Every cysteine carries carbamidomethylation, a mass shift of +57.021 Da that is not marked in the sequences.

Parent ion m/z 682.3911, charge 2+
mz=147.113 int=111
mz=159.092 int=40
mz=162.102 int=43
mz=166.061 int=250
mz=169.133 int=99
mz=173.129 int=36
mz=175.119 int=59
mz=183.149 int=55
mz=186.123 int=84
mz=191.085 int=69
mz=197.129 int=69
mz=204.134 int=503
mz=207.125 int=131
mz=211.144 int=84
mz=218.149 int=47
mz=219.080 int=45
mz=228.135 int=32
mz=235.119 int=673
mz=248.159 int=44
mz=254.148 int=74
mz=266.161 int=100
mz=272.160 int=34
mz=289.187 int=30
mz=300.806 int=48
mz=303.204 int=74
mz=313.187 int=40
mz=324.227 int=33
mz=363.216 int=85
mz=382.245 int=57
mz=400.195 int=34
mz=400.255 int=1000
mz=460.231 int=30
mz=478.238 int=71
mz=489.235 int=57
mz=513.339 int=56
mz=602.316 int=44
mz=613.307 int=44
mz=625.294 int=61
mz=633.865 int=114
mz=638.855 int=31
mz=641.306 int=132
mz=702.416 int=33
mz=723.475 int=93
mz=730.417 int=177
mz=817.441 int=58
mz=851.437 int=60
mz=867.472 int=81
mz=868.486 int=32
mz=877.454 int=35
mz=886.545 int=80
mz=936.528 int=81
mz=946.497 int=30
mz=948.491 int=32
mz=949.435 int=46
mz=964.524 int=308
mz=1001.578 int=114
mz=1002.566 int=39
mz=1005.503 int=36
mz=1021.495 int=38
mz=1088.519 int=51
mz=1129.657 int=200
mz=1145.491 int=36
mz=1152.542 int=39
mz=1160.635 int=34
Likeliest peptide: PHKDYPLIPVGK [99%]
Monoisotopic mass: 1362.7660 Da | Precursor error: +1.2 ppm | Intensity explained: 73% | Bonds covered: 10 of 11 | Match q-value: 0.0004 | Protein match: Catalase (Cat, P04762) | Protein positions: 304-315 | Measured neutral mass: 1362.768 Da | Order not shown by the fragments: P6-L7
Peak identities: 147.113 is y1 +K; 204.134 is y2 +G; 303.204 is y3 +V; 400.255 is y4 +P; 513.339 is y5 +I; 723.475 is y7 +PL; 886.545 is y8 +Y; 1001.578 is y9 +D; 1129.657 is y10 +K; 633.865 is y11(2+) +H; 235.119 is b2 +PH; 363.216 is b3 +K; 478.238 is b4 +D; 641.306 is b5 +Y; 851.437 is b7 +PL; 964.524 is b8 +I; 1160.635 is b10 +PV; 186.123 is y2-H2O; 382.245 is y4-H2O; 460.231 is b4-H2O; 946.497 is b8-H2O; 207.125 is a2; 613.307 is a5; 936.528 is a8; 169.133 is internal PV-CO; 183.149 is internal PL-CO; 197.129 is internal PV; 211.144 is internal PL; 254.148 is internal PVG; 266.161 is internal HK; 324.227 is internal PLI; 489.235 is internal DYPL

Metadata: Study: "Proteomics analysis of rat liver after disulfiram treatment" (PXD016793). Origin (species): Rattus norvegicus. Liver homogenized in sodium deoxycholate buffer, reduced/alkylated (TCEP, chloroacetamide), trypsin digested, SDB-RPS StageTip cleanup; nanoLC C18 120 min gradient, Q Exactive HF-X DDA top20 HCD positive mode; MaxQuant LFQ. Experimental condition: strain: Sprague-Dawley; material: liver; treatment: none (standard diet alone); dose: 0 mg/kg body weight; medium: standard diet; time: 12 weeks. Digestion was done with trypsin. MS/MS fragmentation: HCD.